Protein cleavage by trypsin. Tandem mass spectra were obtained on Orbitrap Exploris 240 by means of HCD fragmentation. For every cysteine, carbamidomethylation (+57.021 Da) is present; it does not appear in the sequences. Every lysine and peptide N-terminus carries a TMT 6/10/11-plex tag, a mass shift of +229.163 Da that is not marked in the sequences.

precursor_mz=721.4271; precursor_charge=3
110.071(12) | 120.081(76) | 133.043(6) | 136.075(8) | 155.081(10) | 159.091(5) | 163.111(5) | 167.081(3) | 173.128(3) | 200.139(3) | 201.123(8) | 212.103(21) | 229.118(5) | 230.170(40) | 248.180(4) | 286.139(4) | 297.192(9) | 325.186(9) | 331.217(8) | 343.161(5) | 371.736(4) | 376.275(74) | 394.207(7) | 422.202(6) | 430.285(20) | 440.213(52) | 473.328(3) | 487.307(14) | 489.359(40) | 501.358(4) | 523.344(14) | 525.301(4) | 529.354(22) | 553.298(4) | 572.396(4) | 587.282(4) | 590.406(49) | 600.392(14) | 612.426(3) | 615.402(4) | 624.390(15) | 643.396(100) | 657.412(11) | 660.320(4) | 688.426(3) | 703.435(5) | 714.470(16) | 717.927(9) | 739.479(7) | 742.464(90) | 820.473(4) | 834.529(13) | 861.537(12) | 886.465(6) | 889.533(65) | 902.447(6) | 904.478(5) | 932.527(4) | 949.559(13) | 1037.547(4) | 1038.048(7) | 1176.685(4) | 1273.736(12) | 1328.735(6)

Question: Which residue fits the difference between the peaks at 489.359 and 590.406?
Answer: A difference of 101.047 is observed; it matches threonine (T), residue mass 101.048.

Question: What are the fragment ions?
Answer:
y1+ +K: 376.275
y2+ +L: 489.359
y3+ +T: 590.406
y5+ +LM: 834.529
y6+ +D: 949.559
y9+ +GGL: 1176.685
y10+ +P: 1273.736
b1+ +T: 331.217
b2+ +V: 430.285
b3+ +V: 529.354
b4+ +N: 643.396
b5+ +V: 742.464
b6+ +F: 889.533
b11+: 1328.735
y3-H2O+: 572.396
y4-H2O+: 703.435
y6-NH3+: 932.527
a3+: 501.358
a4+: 615.402
a5+: 714.470
a6+: 861.537
int. PG: 155.081
int. LD-CO: 201.123
int. PGG: 212.103
int. LD: 229.118
int. GLD: 286.139
int. PGGL: 325.186
int. GGLD: 343.161
int. PGGLD: 440.213
int. PGGLDL: 553.298
immonium F: 120.081
tag ion: 230.170

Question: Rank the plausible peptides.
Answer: TVVNVFPGGLDLMTLK (prob. 0.99)

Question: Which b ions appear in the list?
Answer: b1, b2, b3, b4, b5, b6 and b11.

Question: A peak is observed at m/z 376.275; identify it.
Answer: Ion: y1+. m/z: 376.275. Corresponds to the last residue (K), charge 1+.

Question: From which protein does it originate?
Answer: Platelet-activating factor acetylhydrolase 2, cytoplasmic (Pafah2, Q8VDG7), residues 205 to 220.